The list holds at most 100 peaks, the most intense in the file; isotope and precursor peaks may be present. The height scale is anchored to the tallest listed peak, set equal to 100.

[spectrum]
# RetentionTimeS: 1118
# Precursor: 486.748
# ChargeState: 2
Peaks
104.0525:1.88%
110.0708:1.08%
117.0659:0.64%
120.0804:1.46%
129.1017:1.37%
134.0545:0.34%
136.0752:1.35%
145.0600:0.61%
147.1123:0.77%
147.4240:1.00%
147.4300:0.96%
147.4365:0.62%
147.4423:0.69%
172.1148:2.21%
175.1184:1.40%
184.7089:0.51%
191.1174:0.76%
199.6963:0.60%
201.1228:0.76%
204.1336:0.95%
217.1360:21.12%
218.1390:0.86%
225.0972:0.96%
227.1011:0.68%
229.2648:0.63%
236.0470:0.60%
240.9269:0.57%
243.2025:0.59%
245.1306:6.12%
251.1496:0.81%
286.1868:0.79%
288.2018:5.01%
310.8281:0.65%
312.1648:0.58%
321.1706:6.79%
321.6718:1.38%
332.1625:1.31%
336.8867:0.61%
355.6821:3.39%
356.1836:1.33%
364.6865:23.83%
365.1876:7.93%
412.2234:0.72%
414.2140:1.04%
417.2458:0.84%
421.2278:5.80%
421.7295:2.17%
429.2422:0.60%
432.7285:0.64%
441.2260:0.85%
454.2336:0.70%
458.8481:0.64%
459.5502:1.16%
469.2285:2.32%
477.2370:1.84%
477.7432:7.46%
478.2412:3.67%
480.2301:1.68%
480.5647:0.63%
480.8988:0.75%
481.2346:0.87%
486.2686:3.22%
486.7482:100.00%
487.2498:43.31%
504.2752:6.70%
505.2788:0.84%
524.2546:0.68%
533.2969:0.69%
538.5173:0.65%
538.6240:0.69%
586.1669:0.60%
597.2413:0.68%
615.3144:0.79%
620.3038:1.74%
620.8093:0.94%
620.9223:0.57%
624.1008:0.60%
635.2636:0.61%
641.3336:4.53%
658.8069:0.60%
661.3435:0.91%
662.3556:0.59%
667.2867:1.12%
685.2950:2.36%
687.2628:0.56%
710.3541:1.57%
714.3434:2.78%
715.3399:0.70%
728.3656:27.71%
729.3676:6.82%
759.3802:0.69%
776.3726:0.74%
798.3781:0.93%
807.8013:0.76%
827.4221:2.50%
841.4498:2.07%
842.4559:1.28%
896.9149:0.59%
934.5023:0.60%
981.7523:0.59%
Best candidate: MISHSELR
Chance of being right: 99%
Next best: n/a
Mods: none
Molecular formula: C40H69N13O13S
Backbone bonds with an ion: 7 of 7
Observed mass: 971.481 Da
Order not fixed by the main ion series: none
Fragment annotation:
175.12  y1
288.20  y2
417.25  y3
504.28  y4
641.33  y5
321.17  y5++
728.37  y6
364.69  y6++
841.45  y7
421.23  y7++
245.13  b2
332.16  b3
685.30  b6
798.38  b7
486.27  y4-H2O
312.16  y5-H2O++
710.35  y6-H2O
355.68  y6-H2O++
412.22  y7-H2O++
667.29  b6-H2O
217.14  a2
477.74  precursor-H2O++
486.75  precursor++
201.12  int. IS
225.10  int. SH
104.05  imm M
110.07  imm H
218.14  a2 13C
321.67  y5++ 13C
356.18  y6-H2O++ 13C
365.19  y6++ 13C
421.73  y7++ 13C
478.24  precursor-H2O++ 13C
487.25  precursor++ 13C
505.28  y4 13C
729.37  y6 13C
842.46  y7 13C

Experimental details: The sample: run type: standard. Fragmentation type: HCD. The sample consists of synthetic peptides.